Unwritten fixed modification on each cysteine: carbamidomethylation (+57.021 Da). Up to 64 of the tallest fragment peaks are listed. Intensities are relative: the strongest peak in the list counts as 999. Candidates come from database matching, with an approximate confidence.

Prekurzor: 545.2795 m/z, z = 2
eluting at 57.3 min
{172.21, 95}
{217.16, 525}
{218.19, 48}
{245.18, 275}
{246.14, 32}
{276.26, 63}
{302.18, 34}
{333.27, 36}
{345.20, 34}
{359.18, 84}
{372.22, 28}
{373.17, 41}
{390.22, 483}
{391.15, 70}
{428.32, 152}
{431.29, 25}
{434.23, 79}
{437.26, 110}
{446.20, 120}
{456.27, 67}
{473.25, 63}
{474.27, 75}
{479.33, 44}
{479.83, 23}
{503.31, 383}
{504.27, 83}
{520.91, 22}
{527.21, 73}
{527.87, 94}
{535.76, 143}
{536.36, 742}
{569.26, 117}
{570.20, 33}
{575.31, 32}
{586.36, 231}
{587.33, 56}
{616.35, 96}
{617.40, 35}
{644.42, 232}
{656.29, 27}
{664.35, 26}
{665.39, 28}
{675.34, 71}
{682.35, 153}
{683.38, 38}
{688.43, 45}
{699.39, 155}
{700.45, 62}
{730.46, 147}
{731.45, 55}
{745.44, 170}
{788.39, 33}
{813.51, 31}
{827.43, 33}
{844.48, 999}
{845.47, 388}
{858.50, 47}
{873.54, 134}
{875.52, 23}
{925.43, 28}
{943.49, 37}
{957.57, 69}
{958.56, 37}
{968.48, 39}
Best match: TDQTPITWK
Conf.: 98%
Mods: none | Calculated mass: 1088.5502 Da | Precursor error: -5.3 ppm | Bond coverage: 6 of 8 | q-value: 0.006
Fragment annotation:
precursor-H2O 2+	536.36
b2	217.16
y5	644.42
y6	745.44
y7-H2O 2+ or b4-H2O	428.32
y7	873.54
b4	446.20
y7 2+	437.26
y3	434.23
b8	943.49
y2	333.27
b3	345.20
b8-H2O	925.43
b6	656.29

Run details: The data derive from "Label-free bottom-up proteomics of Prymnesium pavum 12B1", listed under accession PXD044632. Species of origin: Prymnesium parvum. Sample conditions: strain: 12B1; material: lyophilized cell pellet; extract: tryptic peptides (urea/SDS lysate). For digestion, trypsin was used. The measurements used Orbitrap Fusion as the mass spectrometer and CID for fragmentation. MS2 resolution: low (0.5 m/z tolerance).